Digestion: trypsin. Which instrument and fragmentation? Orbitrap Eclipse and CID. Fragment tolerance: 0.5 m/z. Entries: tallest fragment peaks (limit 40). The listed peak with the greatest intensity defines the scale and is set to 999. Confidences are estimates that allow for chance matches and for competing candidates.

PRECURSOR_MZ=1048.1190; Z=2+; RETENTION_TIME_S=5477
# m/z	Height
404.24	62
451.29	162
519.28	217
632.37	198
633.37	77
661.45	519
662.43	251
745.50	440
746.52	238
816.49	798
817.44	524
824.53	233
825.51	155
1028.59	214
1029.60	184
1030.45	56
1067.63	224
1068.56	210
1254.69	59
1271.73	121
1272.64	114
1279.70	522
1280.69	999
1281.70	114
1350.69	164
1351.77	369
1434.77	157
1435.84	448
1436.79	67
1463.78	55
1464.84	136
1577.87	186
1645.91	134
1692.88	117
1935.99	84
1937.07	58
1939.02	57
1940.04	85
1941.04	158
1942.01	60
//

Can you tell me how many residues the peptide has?
Its length is 14 residues.

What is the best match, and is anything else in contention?
(+304.21)-VDLLAPDGSVYPLK(+304.21)
P(correct): 99%
Next best: none

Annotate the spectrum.
816.49,b(5)
817.44,b(5) 13C
1279.70,y(9)
661.45,y(3)
745.50,b(4)
662.43,y(3) 13C
746.52,b(4) 13C
824.53,y(4)
1067.63,y(7)
519.28,b(2)
1028.59,b(7)
632.37,b(3)
1350.69,y(10)
451.29,y(1)
1434.77,b(11)
825.51,y(4) 13C
1271.73,b(10)
1272.64,b(10) 13C
633.37,b(3) 13C
404.24,b(1)
1254.69,b(10)-NH3
1463.78,y(11)

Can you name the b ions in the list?
b1, b2, b3, b4, b5, b7, b10 and b11.

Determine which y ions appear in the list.
y1, y3, y4, y7, y9, y10 and y11.